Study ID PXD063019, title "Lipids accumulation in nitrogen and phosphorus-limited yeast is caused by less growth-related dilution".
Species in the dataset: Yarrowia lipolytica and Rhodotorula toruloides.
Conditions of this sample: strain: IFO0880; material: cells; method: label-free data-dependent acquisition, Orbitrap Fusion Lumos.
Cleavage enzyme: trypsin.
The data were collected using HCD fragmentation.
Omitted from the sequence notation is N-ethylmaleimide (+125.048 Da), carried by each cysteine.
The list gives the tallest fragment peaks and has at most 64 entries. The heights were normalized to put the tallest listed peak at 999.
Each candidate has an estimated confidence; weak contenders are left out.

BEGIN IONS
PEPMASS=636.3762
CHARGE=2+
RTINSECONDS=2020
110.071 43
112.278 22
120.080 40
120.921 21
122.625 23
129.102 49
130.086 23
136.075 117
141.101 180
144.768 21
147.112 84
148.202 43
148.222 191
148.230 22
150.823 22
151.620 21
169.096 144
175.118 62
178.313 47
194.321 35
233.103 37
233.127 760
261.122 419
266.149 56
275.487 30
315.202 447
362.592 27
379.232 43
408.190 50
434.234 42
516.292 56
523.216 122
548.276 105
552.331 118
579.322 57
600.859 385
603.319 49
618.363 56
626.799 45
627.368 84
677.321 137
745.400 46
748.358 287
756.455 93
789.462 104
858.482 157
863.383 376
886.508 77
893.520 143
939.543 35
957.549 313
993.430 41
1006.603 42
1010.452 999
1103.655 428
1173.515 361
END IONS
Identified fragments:
315.202 → y3
1103.655 → y11
600.859 → y12 2+
957.549 → b10
141.101 → a2
858.482 → b9
169.096 → b2
893.520 → y9
552.331 → y11 2+
756.455 → y8
627.368 → precursor-H2O 2+
147.112 → y1
516.292 → b5
266.149 → b3
603.319 → b6
129.102 → y1-H2O
745.400 → b8
379.232 → b4
110.071 → imm(H)
1006.603 → y10
939.543 → b10-H2O
130.086 → y1-NH3
Peptide call: APPLHSAALVPAK [99%]
Modified residues: none; Molecular formula: C59H98N16O15; Matched intensity: 39%; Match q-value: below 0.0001; Residues whose order the peaks leave open: P11-A12